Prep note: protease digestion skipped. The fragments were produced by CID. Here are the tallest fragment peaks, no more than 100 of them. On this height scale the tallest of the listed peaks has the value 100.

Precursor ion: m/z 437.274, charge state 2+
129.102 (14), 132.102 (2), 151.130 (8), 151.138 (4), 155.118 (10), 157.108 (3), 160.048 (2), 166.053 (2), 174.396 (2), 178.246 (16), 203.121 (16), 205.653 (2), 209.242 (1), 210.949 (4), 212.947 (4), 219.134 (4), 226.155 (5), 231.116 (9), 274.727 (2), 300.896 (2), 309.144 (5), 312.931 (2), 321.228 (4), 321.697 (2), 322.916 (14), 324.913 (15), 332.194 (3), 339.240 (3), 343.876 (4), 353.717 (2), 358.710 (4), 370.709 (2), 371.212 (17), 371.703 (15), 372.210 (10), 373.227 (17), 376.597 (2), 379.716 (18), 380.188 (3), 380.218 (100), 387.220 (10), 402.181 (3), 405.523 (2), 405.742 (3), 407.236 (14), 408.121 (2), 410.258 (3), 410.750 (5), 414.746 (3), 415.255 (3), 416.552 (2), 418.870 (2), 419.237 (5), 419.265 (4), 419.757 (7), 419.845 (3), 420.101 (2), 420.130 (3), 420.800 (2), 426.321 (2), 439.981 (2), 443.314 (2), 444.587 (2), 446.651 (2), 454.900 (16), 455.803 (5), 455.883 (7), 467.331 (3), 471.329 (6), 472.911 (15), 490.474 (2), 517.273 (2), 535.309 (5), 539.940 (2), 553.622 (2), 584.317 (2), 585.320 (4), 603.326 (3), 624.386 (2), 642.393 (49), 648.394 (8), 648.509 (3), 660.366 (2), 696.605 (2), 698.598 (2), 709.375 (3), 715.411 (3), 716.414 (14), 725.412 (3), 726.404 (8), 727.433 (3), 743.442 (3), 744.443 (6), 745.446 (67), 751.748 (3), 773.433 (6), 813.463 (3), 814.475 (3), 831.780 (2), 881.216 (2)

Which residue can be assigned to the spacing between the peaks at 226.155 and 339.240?
Here the gap is 113.085, a match for leucine or isoleucine (L/I) with its residue mass of 113.084.

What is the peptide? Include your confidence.
KPLKSTSL (confidence 0.99)

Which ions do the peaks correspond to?
132.102 y1 | 219.134 y2 | 226.155 b2 | 321.228 b3-H2O | 339.240 b3 | 373.227 y7 2+ | 467.331 b4 | 535.309 y5 | 648.394 y6 | 725.412 b7-NH3 | 727.433 y7-H2O | 745.446 y7

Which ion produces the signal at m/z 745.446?
The identity of the m/z 745.446 peak is y7: the last 7 residues (PLKSTSL), charge 1+.

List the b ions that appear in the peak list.
b2, b3 and b4.

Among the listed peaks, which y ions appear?
y1, y2, y5, y6 and y7.

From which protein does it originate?
Retinoblastoma-associated protein (RB1, P06400), residues 640 to 647.